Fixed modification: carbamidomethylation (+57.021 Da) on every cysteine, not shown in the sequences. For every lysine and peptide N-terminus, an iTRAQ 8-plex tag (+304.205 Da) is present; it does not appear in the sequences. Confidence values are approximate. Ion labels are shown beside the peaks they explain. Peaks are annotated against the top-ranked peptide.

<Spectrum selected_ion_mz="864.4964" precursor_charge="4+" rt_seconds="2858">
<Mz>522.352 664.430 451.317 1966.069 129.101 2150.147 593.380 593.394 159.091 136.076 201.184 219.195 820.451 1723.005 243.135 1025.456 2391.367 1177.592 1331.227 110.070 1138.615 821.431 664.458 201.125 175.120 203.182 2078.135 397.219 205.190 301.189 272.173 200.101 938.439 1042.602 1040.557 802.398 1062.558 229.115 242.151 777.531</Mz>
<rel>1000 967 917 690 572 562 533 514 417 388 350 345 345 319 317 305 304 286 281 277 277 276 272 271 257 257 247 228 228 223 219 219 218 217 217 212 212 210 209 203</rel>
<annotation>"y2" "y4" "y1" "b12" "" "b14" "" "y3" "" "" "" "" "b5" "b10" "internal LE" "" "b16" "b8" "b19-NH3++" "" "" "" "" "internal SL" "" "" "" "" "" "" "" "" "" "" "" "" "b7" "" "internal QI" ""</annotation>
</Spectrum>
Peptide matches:
- SLEADLEDLKDQIAQLEASLAAAK 0.90
PTMs: only the fixed ones | Molecular formula: C130[13C]21H256N37[15N]3O50 | Theoretical neutral mass: 3453.9335 Da | Backbone bonds with an ion: 11 of 23 | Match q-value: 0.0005 | Protein: Lamin B1 (LMNB1, A0ABI7YMP2) | Protein positions: 195-218 | Protein's organism: Felis catus | Measured neutral mass: 3453.956 Da | Stretches of unproven order: S1-D5, L6-E7, L9-K10, D11-Q12, I13-A14, Q15-L16, E17-L20

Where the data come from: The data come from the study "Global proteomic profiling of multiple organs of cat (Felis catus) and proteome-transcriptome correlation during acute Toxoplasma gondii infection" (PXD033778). Origin (species): Felis catus. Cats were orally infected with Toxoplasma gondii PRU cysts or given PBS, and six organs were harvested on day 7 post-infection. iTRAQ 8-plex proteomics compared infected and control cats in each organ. Sample conditions: time: 7 days post-infection. The proteins underwent trypsin digestion. MS instrument: TripleTOF 5600.